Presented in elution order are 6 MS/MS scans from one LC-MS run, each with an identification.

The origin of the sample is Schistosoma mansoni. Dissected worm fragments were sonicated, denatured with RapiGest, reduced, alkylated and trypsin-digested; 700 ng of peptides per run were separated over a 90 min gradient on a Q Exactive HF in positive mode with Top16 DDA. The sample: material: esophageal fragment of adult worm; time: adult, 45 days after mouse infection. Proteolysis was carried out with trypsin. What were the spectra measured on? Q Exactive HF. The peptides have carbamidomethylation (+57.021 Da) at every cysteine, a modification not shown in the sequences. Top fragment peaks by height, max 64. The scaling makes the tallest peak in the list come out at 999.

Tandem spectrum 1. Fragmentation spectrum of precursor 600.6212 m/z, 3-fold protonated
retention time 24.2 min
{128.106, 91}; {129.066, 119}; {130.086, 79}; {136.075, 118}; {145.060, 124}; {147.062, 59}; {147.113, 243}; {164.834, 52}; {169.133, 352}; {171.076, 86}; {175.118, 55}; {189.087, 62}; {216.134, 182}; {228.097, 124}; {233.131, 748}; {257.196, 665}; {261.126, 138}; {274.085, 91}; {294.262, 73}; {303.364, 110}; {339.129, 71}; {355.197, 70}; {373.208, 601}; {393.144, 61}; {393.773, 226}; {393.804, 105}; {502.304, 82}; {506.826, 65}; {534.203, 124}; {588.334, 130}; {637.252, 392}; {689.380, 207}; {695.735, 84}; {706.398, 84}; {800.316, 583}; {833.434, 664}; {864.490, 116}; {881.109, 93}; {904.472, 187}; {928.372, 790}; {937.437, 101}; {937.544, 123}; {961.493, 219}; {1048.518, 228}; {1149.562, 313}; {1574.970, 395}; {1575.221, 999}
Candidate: M(ox)LGM(ox)SVTSGAGSTSKPEK (0.99)
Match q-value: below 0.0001 | Protein: LLGL domain-containing protein (A0A5K4FD99) | Measured neutral mass: 1798.842 Da
Peak assignments:
130.086	y1-NH3
147.113	y1
233.131	a2
261.126	b2
355.197	y3-H2O
373.208	y3
534.203	b5-H2O
588.334	y5
689.380	y6
833.434	y8
904.472	y9
961.493	y10
1048.518	y11
1149.562	y12

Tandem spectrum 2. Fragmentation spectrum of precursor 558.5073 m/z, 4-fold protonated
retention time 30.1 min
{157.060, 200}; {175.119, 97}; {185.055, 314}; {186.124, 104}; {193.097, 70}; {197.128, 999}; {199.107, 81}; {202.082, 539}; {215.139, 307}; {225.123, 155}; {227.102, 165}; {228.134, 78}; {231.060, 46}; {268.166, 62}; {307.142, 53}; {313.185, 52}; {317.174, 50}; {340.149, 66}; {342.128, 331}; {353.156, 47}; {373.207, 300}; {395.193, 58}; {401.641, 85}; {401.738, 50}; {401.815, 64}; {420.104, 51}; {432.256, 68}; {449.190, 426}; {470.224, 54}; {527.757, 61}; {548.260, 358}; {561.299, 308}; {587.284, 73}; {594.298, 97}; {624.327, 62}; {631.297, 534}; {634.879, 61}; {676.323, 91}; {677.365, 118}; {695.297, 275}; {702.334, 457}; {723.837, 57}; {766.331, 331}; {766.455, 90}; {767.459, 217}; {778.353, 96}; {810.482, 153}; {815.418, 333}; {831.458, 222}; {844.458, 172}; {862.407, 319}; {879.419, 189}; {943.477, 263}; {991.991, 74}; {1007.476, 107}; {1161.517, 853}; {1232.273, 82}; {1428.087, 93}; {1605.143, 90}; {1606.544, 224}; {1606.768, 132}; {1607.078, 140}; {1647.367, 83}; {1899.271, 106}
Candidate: EIDDPEDKKPSDWDEREK (0.90)
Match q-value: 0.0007 | Protein: SmIrV1 protein (Q04702) | Measured neutral mass: 2230.000 Da
Peak assignments:
215.139	a2
225.123	b2-H2O
340.149	b3-H2O
432.256	y3
561.299	y4
676.323	y5
778.353	b13²⁺
862.407	y6
1161.517	y9
Another precursor seems to contribute: SNLTNHQLAM(ox)VCNR/3 at m/z 558.60, with y1 175.119, b2 202.082, y3 449.190, y4 548.260, y5 695.297, y6 766.331, y7 879.419, y8 1007.476

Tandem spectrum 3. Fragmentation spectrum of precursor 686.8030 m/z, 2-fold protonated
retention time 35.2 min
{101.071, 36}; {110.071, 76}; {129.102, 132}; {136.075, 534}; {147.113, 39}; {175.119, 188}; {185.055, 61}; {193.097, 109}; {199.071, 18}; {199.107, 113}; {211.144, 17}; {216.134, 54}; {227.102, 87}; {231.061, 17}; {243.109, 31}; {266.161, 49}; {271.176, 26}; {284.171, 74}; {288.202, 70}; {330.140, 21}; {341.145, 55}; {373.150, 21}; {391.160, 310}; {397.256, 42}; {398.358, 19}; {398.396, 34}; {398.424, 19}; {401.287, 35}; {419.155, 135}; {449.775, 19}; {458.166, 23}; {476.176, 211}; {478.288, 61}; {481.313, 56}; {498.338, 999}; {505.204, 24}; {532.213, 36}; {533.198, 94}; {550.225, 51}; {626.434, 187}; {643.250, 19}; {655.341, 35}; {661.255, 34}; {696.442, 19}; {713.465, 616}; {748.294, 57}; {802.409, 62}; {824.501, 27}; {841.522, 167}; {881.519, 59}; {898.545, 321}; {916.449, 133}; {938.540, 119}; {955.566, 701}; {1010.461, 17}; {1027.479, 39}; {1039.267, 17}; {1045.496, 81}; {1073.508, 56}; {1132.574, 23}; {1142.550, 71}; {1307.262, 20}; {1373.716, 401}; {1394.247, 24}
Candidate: DDPENFEEIHK (0.90)
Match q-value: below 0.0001 | Measured neutral mass: 1371.591 Da
Peak assignments:
110.071	imm(H)
129.102	y1-H2O
147.113	y1
231.061	b2
266.161	y2-H2O
284.171	y2
397.256	y3
655.341	y5
802.409	y6
916.449	y7
1027.479	y8-H2O
1045.496	y8
1142.550	y9

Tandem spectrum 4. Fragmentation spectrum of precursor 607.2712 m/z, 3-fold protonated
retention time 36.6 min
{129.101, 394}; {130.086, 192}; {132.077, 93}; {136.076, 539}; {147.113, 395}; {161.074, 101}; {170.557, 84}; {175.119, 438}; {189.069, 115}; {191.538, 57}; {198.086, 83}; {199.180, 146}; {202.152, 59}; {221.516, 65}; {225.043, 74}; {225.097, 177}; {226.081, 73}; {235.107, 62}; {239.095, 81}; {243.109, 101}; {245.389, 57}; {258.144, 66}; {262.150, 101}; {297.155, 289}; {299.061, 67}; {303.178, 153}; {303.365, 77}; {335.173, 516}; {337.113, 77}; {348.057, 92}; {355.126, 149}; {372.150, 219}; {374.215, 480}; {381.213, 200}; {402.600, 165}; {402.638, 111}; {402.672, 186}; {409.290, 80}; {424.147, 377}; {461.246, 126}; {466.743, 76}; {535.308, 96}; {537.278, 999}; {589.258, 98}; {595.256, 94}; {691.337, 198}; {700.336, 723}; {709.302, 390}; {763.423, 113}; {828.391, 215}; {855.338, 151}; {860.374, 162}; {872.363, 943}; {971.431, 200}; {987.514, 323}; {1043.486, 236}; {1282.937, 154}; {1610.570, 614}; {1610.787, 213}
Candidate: GMGSLEAMSQHTESQAR (0.90)
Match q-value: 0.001 | Protein: Inosine-5'-monophosphate dehydrogenase (G4V9I5) | Measured neutral mass: 1818.792 Da
Peak assignments:
161.074	a2
175.119	y1
189.069	b2
374.215	y3
461.246	y4
691.337	y6
828.391	y7
1043.486	y9

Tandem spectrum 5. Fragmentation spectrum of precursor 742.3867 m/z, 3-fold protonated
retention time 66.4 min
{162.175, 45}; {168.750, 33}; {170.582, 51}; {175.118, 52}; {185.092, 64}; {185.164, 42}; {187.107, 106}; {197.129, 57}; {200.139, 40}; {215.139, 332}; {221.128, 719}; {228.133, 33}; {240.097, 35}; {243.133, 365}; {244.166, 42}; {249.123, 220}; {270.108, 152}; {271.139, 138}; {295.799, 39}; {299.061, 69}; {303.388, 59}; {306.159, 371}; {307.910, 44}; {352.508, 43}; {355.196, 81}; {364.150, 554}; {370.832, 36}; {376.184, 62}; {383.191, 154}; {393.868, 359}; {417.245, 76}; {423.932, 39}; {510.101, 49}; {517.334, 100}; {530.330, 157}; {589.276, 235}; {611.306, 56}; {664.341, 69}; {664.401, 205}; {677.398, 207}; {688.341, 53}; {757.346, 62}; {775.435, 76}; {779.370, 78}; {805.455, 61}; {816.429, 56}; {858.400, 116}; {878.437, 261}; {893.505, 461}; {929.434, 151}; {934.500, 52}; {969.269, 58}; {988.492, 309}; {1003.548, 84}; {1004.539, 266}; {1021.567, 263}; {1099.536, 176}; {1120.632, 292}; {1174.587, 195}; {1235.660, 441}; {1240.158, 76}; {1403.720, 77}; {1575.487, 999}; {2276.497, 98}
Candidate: ELVPGDIVEVSVGDKVPADMR (0.90)
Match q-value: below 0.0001 | Measured neutral mass: 2224.138 Da
Peak assignments:
175.118	y1
215.139	a2
243.133	b2
270.108	int(PGD)
306.159	y2
383.191	int(PGDI)
589.276	y5
611.306	b6
688.341	y6
805.455	b8-H2O
816.429	y7
934.500	b9-H2O
988.492	y9
1174.587	y11
Another precursor seems to contribute: TFDVQTQFGSILK/2 at m/z 742.39, with b2 249.123, b3 364.150, y5 517.334, y6 664.401, y8 893.505, y9 1021.567, y10 1120.632, y11 1235.660

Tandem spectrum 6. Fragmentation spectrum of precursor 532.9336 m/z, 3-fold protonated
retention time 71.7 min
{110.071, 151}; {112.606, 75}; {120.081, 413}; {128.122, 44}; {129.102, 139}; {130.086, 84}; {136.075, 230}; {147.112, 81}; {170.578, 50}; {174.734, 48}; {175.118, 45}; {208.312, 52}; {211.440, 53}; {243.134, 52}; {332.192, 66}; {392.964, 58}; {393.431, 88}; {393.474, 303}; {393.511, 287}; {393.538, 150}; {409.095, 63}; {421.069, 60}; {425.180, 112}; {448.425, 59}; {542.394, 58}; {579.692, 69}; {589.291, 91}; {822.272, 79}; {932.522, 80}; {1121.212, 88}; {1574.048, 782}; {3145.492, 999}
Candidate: NFYLLDELEQGQK (0.90)
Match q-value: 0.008 | Measured neutral mass: 1595.779 Da
Peak assignments:
120.081	imm(F)
129.102	y1-H2O
130.086	y1-NH3
136.075	imm(Y)
147.112	y1
332.192	y3
425.180	b3
589.291	y5